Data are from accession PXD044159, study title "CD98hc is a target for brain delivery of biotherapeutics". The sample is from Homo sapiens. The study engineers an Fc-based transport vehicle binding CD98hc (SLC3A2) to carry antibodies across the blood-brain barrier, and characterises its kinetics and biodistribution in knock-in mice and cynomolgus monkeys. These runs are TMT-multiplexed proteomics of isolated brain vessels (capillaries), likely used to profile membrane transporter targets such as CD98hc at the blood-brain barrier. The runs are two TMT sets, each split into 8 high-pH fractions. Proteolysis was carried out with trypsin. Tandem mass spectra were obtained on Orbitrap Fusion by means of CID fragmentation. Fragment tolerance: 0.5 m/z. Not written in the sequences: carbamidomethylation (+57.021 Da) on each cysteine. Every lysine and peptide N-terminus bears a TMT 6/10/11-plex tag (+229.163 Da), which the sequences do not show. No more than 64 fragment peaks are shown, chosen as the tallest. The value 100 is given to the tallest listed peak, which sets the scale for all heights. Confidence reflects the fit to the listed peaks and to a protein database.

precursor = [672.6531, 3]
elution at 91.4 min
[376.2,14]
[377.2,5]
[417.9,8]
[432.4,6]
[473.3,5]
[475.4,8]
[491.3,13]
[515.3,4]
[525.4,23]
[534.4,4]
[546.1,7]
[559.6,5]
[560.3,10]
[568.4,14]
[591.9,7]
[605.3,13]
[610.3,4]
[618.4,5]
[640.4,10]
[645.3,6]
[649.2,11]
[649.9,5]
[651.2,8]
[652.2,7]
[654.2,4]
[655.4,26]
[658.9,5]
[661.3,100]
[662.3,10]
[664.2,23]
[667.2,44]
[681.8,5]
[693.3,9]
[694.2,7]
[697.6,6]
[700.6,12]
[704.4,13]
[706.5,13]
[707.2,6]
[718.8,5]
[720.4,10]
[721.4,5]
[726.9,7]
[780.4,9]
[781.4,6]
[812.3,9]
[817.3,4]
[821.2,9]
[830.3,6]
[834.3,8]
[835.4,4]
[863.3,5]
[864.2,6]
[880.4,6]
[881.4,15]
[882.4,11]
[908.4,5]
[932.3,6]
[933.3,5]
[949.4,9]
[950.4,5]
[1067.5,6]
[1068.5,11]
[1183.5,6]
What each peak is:
376.2  y1
491.3  y2
605.3  y3
720.4  y4
834.3  y5
949.4  y6
475.4  y6^2
568.4  y7^2
693.3  b4
780.4  b5
881.4  b6
1067.5  b7
534.4  b7^2
591.9  b8^2
649.2  b9^2
706.5  b10^2
821.2  b12^2
473.3  y2-H2O
932.3  y6-NH3
863.3  b6-H2O
525.4  b7-H2O^2
377.2  y1 M+1
721.4  y4 M+1
835.4  y5 M+1
950.4  y6 M+1
Assignment: GMQFSTWDNDNDK 99%
Calculated mass: 2014.9460 Da
From protein: Fibrinogen gamma chain (FGG, P02679)
Position in protein: 335-347
Measured neutral mass: 2014.937 Da
Termini: one end was not made by the enzyme